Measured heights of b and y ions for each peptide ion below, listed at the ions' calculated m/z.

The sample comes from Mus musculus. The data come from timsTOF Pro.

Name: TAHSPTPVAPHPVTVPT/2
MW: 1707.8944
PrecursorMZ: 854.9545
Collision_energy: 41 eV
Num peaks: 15
310.151 67 b(3)
316.187 12 y(3)
397.183 100 b(4)
417.234 15 y(4)
494.236 23 b(5)
595.283 31 b(6)
613.356 36 y(6)
692.336 10 b(7)
750.414 4 y(7)
791.405 31 b(8)
847.467 33 y(8)
862.442 24 b(9)
918.504 23 y(9)
959.495 3 b(10)
1096.553 20 b(11)

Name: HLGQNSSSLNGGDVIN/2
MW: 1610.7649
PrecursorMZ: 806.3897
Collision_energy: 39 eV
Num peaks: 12
436.230 34 b(4)
550.273 100 b(5)
574.283 64 y(6)
637.305 56 b(6)
688.326 68 y(7)
724.337 21 b(7)
801.410 9 y(8)
811.369 19 b(8)
924.453 16 b(9)
1038.496 40 b(10)
1062.506 41 y(11)
1095.518 43 b(11)

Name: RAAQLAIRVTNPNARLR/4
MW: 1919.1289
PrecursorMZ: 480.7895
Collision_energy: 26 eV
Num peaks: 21
299.183 44 b(3)
306.185 61 b(6)++
363.722 57 y(6)++
420.744 55 y(7)++
427.241 42 b(4)
440.777 74 b(8)++
471.267 22 y(8)++
490.312 49 b(9)++
515.341 24 y(4)
540.325 39 b(5)
540.835 50 b(10)++
597.857 64 b(11)++
598.852 42 y(10)++
611.362 38 b(6)
655.394 7 y(11)++
724.446 8 b(7)
726.437 43 y(6)
738.923 31 b(14)++
811.484 100 y(14)++
840.480 15 y(7)
880.548 22 b(8)

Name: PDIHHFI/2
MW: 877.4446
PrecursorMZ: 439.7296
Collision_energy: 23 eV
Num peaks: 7
416.229 100 y(3)
463.230 32 b(4)
553.288 70 y(4)
600.289 46 b(5)
666.372 42 y(5)
747.357 43 b(6)
781.399 50 y(6)